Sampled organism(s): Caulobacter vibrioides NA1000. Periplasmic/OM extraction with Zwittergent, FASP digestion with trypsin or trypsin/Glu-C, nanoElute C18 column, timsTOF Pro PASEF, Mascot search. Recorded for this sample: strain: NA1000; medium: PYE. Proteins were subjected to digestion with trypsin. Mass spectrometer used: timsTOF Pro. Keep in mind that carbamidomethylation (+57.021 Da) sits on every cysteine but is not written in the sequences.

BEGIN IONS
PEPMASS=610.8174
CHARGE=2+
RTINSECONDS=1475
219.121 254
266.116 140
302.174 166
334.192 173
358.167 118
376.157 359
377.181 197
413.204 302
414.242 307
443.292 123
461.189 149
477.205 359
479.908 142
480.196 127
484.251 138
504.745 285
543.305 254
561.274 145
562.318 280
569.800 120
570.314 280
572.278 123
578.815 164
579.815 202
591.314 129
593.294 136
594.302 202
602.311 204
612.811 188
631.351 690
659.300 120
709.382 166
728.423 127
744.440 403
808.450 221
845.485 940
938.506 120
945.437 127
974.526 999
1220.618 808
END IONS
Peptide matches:
#1 M[Oxidation]VETLSANLAR (confidence 90%)
Molecular formula: C50H89N15O18S
Theoretical neutral mass: 1219.6231 Da
Precursor mass error: -2.3 ppm
Explained intensity: 47%
Bonds covered: 4 of 10
Protein: Poly(3-hydroxyalkanoate) polymerase (CCNA_01444, A0A0H3C9D4)
Order taken from the database: M1-V2, S6-R11
Marked peaks: 974.53 is y9; 845.49 is y8; 631.35 is y6; 744.44 is y7; 376.16 is b3; 477.21 is b4; 414.24 is y8-18^2; 413.20 is b4-64; 602.31 is p-17^2; 302.17 is TLS internal; 572.28 is b5-18; 659.30 is b6-18